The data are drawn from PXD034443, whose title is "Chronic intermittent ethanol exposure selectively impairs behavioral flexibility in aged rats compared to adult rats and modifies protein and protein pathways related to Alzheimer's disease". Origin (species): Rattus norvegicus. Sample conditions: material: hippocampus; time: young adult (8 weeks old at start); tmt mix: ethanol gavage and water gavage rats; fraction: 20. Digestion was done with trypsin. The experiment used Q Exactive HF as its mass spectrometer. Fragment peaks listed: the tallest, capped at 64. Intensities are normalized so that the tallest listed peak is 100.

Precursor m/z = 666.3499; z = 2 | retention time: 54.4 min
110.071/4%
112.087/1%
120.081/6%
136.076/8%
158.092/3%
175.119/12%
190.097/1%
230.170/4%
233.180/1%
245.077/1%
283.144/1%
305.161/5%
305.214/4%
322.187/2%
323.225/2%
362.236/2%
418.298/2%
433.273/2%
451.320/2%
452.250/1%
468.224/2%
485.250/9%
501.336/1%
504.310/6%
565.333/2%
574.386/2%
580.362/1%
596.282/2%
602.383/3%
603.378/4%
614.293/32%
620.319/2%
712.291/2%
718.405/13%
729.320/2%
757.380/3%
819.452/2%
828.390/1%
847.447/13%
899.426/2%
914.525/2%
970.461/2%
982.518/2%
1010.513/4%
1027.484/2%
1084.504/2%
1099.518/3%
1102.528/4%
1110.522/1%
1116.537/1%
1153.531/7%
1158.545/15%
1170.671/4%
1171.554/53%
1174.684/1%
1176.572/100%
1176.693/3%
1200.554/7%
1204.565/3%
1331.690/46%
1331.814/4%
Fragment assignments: 175.119 -> y1; 322.187 -> y2; 485.250 -> y3; 614.293 -> y4; 729.320 -> y5; 828.390 -> y6; 899.426 -> y7; 970.461 -> y8; 362.236 -> b1; 433.273 -> b2; 504.310 -> b3; 603.378 -> b4; 718.405 -> b5; 847.447 -> b6; 1010.513 -> b7; 158.092 -> y1-NH3; 305.161 -> y2-NH3; 468.224 -> y3-NH3; 596.282 -> y4-H2O; 712.291 -> y5-NH3; 819.452 -> a6; 982.518 -> a7; 1331.690 -> precursor; 112.087 -> immonium R-NH3; 120.081 -> immonium F; 136.076 -> immonium Y; 305.214 -> tag ion
Likeliest peptide: (tmtpro)-GAAVDEYFR
Reliability: 99%
Other possibilities: none close
Modified residues: a TMTpro tag on the N-terminus; Monoisotopic mass: 1330.6842 Da; Precursor error: +0.8 ppm; Organism: Rattus norvegicus; Order not shown by the fragments: none